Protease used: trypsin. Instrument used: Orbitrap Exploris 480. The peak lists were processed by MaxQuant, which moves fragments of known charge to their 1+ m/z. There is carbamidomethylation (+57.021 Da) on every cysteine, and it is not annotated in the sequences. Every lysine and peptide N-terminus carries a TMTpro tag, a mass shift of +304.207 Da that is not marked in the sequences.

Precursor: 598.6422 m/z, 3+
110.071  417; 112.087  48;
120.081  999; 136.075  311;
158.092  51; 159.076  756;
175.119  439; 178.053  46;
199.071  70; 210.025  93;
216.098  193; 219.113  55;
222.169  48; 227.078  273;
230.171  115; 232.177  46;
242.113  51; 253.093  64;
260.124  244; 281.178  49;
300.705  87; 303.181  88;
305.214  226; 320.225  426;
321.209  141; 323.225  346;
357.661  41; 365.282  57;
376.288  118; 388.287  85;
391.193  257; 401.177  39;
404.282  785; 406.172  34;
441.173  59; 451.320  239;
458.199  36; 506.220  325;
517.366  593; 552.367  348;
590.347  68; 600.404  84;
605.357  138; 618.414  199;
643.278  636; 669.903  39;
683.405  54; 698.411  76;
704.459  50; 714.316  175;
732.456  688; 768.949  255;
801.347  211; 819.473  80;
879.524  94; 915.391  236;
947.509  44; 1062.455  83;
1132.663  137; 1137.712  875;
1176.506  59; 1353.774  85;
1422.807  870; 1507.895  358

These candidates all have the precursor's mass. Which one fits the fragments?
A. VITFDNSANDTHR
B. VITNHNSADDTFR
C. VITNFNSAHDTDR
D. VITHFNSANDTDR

C fits best. Ion types: b and y; matched: 5 for A, 7 for B, 17 for C and 7 for D.

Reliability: secure
What each peak is:
| m/z | ion |
|---|---|
| 110.07 | immonium H |
| 112.09 | immonium R-NH3 |
| 120.08 | immonium F |
| 158.09 | y1-NH3 |
| 159.08 | internal SA |
| 175.12 | y1 |
| 216.10 | internal TN |
| 253.09 | internal HD |
| 305.21 | tag ion |
| 357.66 | y6++ |
| 376.29 | a1 |
| 391.19 | y3 |
| 401.18 | y7++ |
| 404.28 | b1 |
| 458.20 | y8++ |
| 506.22 | y4 |
| 517.37 | b2 |
| 600.40 | b3-H2O |
| 618.41 | b3 |
| 643.28 | y5 |
| 704.46 | a4 |
| 714.32 | y6 |
| 732.46 | b4 |
| 801.35 | y7 |
| 879.52 | b5 |
| 915.39 | y8 |
| 1062.46 | y9 |
| 1176.51 | y10 |